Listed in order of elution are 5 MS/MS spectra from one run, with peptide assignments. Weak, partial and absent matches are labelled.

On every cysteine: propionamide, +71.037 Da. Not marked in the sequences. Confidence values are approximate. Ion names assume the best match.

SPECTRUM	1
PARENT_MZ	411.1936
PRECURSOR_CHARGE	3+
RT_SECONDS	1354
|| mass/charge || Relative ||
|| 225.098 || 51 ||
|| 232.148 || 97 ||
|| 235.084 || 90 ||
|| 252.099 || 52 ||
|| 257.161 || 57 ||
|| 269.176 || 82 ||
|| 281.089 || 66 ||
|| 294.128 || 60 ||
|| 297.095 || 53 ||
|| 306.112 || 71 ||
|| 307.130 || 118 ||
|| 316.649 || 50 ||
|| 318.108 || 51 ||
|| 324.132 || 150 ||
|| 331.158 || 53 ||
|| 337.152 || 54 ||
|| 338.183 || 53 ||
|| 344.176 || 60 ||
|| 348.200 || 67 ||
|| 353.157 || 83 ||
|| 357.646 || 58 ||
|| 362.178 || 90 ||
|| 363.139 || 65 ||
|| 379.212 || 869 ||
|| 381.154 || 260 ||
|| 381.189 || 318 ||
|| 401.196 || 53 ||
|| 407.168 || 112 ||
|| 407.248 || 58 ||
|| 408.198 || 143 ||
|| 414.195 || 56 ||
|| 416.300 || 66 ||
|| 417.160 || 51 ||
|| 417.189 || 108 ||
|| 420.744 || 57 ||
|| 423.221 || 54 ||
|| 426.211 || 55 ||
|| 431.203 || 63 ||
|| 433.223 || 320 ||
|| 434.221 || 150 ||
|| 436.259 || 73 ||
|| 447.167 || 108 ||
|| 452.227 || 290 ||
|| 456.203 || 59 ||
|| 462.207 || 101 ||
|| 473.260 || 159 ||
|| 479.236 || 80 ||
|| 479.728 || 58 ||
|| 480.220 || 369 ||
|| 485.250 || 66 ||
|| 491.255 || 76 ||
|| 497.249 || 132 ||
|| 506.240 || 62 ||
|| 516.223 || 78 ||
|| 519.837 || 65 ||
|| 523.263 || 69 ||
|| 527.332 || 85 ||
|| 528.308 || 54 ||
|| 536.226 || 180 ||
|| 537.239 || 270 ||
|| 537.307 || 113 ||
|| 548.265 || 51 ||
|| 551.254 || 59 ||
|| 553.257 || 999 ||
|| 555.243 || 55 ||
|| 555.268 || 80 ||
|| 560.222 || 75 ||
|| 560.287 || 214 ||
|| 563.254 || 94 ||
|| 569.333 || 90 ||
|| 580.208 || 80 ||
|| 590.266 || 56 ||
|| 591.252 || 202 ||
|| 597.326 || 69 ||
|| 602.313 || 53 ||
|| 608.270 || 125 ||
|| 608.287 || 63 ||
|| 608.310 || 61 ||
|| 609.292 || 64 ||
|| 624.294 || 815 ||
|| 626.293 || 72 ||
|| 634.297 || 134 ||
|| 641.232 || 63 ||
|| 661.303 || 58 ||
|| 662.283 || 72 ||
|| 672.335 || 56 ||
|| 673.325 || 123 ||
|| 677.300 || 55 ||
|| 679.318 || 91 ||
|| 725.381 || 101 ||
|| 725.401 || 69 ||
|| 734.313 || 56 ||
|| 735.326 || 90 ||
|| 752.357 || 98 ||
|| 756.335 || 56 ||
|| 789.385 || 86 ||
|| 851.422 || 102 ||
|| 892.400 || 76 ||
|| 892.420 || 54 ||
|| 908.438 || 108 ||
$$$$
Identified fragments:
m/z 379.212: y(3)
m/z 553.257: y(4)
m/z 624.294: y(5)
m/z 752.357: y(6)
m/z 851.422: y(7)
m/z 426.211: y(7)^2
m/z 908.438: y(8)
m/z 523.263: y(9)^2
m/z 324.132: b(3)
m/z 381.154: b(4)
m/z 480.220: b(5)
m/z 608.287: b(6)
m/z 679.318: b(7)
m/z 362.178: y(3)-NH3
m/z 536.226: y(4)-NH3
m/z 735.326: y(6)-NH3
m/z 363.139: b(4)-H2O
m/z 462.207: b(5)-H2O
m/z 590.266: b(6)-H2O
m/z 591.252: b(6)-NH3
m/z 661.303: b(7)-H2O
m/z 662.283: b(7)-NH3
m/z 331.158: b(7)-H2O^2
m/z 353.157: a(4)
m/z 452.227: a(5)
Interpretation: ADHGVQACFGR (confident)

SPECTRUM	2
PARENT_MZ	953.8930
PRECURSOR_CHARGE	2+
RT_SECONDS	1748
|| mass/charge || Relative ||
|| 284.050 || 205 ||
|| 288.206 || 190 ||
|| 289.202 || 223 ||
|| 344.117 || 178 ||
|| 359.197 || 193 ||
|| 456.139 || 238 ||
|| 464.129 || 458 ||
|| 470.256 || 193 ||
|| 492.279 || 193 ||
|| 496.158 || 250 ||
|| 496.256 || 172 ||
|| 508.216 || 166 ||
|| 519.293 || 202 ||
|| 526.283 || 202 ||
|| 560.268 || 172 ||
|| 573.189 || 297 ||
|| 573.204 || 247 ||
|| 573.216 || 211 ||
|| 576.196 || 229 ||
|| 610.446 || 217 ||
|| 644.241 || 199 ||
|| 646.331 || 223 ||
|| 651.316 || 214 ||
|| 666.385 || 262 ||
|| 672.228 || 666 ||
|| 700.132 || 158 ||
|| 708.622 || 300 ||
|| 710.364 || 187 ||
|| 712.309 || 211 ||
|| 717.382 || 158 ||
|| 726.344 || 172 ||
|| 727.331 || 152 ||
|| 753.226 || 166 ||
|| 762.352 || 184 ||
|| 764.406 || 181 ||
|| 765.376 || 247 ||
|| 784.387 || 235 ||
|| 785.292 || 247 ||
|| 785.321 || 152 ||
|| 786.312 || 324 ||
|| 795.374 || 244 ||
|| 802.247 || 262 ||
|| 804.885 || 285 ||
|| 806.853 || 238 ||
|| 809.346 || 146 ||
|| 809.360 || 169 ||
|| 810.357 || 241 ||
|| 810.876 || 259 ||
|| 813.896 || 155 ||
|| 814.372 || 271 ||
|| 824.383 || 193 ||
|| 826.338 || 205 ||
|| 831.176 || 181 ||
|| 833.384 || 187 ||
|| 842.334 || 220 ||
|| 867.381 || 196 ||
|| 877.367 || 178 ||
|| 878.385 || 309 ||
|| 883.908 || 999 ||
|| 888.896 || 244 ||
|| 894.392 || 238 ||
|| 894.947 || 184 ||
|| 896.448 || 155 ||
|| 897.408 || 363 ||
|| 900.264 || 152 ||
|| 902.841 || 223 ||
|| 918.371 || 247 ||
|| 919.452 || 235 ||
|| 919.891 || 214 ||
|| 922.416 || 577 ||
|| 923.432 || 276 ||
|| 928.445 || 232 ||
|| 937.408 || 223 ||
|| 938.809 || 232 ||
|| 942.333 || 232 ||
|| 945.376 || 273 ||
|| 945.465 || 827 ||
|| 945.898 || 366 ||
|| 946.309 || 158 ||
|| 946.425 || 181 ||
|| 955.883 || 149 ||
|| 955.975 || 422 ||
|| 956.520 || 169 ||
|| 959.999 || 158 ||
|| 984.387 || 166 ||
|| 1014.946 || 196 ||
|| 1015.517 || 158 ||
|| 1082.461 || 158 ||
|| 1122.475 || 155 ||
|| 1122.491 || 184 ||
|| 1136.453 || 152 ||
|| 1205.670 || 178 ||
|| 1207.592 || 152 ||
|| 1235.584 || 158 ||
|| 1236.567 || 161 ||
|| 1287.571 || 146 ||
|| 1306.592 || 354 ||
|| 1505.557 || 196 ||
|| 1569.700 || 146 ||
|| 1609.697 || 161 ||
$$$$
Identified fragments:
m/z 288.206: y(2)
m/z 762.352: y(6)
m/z 877.367: y(7)
m/z 1122.491: y(10)
m/z 1235.584: y(11)
m/z 1306.592: y(12)
m/z 809.360: y(14)^2
m/z 464.129: b(3)
m/z 672.228: b(5)
m/z 785.321: b(6)
m/z 842.334: b(7)
m/z 573.216: b(10)^2
m/z 945.376: prec-NH3^2
Interpretation: CDCHALGSTN(deam)GQCDIR (likely)

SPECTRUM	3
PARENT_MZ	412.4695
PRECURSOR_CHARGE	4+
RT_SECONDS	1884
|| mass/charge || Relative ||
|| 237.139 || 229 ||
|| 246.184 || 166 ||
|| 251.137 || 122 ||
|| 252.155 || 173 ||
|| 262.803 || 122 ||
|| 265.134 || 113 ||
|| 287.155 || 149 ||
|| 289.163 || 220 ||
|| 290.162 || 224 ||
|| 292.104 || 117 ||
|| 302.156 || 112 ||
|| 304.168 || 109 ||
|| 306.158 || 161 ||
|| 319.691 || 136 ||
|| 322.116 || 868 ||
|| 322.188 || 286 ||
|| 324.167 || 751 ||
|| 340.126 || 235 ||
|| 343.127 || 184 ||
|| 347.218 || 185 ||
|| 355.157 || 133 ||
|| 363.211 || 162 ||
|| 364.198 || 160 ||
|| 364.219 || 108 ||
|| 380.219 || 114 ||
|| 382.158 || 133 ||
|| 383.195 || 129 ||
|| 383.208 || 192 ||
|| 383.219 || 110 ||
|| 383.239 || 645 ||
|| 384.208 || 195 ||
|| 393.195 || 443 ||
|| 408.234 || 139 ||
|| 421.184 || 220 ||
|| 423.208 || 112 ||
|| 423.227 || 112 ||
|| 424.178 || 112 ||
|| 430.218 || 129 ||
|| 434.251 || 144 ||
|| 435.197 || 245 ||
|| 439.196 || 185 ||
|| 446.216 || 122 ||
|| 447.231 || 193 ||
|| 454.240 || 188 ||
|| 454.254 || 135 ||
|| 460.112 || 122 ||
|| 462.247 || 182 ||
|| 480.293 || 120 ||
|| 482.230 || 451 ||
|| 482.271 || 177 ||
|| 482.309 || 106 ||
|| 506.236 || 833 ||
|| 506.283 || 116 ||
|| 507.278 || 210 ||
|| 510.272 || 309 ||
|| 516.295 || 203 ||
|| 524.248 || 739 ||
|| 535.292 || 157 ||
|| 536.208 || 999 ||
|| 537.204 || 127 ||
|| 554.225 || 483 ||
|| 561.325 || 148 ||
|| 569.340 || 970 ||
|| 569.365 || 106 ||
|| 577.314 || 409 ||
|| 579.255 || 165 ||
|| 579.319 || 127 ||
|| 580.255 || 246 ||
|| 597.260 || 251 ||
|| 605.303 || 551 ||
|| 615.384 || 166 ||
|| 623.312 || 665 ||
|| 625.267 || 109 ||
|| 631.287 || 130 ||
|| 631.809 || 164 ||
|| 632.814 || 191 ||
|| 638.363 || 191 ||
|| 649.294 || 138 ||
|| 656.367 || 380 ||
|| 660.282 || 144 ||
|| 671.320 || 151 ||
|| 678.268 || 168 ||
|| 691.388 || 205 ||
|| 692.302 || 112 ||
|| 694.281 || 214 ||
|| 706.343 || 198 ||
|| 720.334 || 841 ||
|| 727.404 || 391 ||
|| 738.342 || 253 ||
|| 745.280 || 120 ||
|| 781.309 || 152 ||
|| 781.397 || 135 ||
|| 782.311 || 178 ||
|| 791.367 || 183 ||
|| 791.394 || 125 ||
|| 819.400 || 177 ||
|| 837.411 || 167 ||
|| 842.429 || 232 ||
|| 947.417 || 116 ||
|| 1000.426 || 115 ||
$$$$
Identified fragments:
m/z 246.184: y(2)
m/z 383.239: y(3)
m/z 482.309: y(4)
m/z 569.340: y(5)
m/z 656.367: y(6)
m/z 727.404: y(7)
m/z 842.429: y(8)
m/z 631.809: y(12)^2
m/z 706.343: b(7)
m/z 632.814: b(13)^2
m/z 638.363: y(6)-H2O
m/z 462.247: y(9)-H2O^2
m/z 287.155: b(6)-H2O^2
Interpretation: TVAIHS(-h2o)DVDASSVHVK (unlikely); alternatively TVAIHSD(-h2o)VDASSVHVK (unlikely); alternatively TVAIHSDVD(-h2o)ASSVHVK (unlikely); alternatively T(-h2o)VAIHSDVDASSVHVK (unlikely)

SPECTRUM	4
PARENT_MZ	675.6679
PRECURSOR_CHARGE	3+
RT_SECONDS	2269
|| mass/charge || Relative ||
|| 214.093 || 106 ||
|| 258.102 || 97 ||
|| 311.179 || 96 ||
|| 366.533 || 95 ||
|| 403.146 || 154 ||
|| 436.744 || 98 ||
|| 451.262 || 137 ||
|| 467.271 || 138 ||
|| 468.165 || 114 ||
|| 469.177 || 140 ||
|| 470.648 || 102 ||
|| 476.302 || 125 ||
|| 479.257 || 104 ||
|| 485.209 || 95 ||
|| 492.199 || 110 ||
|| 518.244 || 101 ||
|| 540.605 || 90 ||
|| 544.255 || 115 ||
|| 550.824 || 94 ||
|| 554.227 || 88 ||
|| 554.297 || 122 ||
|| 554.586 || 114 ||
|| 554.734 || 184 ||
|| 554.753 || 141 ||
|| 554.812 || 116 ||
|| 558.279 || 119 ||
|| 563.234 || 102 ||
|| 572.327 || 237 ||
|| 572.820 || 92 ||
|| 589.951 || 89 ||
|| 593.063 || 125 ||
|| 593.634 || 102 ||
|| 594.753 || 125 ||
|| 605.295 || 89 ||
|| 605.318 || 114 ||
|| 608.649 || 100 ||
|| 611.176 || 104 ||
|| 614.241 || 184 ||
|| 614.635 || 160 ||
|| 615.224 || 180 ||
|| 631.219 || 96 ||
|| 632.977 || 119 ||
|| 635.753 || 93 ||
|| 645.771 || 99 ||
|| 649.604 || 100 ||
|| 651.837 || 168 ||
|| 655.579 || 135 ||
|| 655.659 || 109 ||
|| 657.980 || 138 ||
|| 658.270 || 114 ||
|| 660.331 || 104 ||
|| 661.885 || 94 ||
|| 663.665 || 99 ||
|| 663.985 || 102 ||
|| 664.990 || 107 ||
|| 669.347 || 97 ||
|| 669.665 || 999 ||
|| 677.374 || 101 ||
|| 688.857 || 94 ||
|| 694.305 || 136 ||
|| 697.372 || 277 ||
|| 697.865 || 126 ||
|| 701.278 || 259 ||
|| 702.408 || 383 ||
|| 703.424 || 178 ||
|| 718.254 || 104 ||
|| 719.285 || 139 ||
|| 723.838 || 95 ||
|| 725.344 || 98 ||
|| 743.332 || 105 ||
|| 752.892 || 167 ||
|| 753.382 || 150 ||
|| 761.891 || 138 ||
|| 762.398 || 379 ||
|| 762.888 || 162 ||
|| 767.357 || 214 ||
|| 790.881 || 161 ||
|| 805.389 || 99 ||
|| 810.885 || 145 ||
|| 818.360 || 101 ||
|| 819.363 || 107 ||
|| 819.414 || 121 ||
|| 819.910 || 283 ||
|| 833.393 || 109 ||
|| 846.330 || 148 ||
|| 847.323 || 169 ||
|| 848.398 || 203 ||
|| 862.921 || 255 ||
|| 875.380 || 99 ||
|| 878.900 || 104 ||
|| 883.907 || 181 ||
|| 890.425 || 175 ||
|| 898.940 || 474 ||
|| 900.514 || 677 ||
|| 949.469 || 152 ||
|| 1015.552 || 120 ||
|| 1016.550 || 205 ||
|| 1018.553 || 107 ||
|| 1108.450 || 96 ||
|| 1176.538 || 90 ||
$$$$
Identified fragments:
m/z 702.408: y(6)
m/z 900.514: y(8)
m/z 1015.552: y(9)
m/z 572.327: y(10)^2
m/z 697.372: y(12)^2
m/z 761.891: y(13)^2
m/z 819.414: y(14)^2
m/z 862.921: y(15)^2
m/z 632.977: y(17)^3
m/z 719.285: b(7)
m/z 563.234: b(10)^2
m/z 688.857: y(12)-NH3^2
m/z 752.892: y(13)-H2O^2
m/z 753.382: y(13)-NH3^2
m/z 810.885: y(14)-NH3^2
m/z 614.241: b(6)-H2O
m/z 615.224: b(6)-NH3
m/z 701.278: b(7)-H2O
m/z 1108.450: b(10)-NH3
m/z 554.227: b(10)-H2O^2
m/z 554.734: b(10)-NH3^2
m/z 669.665: prec-H2O^3
m/z 403.146: internal ASDE
m/z 554.297: internal PTNIQ
Interpretation: QTASDESYKDPTNIQLSK (confident)

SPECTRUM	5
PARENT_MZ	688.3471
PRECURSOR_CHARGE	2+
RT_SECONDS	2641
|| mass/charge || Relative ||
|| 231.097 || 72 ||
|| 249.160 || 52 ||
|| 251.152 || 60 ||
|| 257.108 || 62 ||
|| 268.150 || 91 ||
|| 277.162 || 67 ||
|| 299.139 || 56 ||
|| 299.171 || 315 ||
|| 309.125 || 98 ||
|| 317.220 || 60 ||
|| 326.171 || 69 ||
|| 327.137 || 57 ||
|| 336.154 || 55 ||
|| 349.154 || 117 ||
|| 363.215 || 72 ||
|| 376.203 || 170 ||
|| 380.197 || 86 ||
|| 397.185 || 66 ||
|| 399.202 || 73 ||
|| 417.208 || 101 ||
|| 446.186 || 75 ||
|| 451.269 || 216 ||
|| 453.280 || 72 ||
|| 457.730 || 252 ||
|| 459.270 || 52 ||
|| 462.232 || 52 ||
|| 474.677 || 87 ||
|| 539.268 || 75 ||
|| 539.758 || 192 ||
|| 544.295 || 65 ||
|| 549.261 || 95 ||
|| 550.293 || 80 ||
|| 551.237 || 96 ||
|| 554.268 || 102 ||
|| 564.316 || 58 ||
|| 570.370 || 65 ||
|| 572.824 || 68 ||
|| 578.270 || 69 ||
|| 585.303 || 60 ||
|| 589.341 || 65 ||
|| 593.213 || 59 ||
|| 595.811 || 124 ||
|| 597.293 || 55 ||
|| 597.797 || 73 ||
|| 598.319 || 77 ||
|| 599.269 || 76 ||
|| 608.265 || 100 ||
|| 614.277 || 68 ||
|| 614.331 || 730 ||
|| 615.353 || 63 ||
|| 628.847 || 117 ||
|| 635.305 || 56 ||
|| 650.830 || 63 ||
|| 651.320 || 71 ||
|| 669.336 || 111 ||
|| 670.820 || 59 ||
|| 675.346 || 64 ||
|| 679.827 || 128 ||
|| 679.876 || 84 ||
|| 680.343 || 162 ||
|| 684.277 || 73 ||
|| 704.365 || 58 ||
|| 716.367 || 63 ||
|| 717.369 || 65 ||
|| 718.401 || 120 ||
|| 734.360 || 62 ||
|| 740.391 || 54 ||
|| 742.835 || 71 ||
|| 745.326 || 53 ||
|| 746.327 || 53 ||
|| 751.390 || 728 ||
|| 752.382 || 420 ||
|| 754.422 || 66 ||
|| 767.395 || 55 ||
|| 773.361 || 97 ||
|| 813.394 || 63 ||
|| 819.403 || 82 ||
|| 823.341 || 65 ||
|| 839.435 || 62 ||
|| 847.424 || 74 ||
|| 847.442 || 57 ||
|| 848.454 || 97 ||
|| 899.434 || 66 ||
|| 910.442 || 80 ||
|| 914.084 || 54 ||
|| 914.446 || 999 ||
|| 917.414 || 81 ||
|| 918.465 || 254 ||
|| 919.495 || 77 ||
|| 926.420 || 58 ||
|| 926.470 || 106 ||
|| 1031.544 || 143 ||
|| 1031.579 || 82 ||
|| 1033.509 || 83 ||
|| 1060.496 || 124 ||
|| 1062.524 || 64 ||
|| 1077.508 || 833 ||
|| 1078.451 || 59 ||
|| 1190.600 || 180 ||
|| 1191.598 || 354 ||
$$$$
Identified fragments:
m/z 451.269: y(3)
m/z 614.331: y(4)
m/z 751.390: y(5)
m/z 376.203: y(5)^2
m/z 914.446: y(6)
m/z 457.730: y(6)^2
m/z 1077.508: y(7)
m/z 539.268: y(7)^2
m/z 1190.600: y(8)
m/z 595.811: y(8)^2
m/z 299.171: b(3)
m/z 462.232: b(4)
m/z 597.293: y(4)-NH3
m/z 734.360: y(5)-NH3
m/z 1060.496: y(7)-NH3
m/z 651.320: y(9)-NH3^2
m/z 608.265: b(5)-NH3
m/z 745.326: b(6)-NH3
m/z 679.827: prec-NH3^2
m/z 299.139: internal YY-CO
m/z 327.137: internal YY
Interpretation: GQLYYHYYLR (confident)

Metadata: Biological source: Homo sapiens. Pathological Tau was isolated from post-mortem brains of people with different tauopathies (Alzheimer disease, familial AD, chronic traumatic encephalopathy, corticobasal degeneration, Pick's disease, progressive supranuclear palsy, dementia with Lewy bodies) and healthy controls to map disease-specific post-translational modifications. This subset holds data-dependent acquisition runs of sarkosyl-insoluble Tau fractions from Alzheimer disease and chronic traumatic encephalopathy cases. Experimental condition: material: cerebral cortex; clinical group: Alzheimer disease; extract: sarkosyl-insoluble fraction. Digestion: trypsin. MS instrument: timsTOF Pro.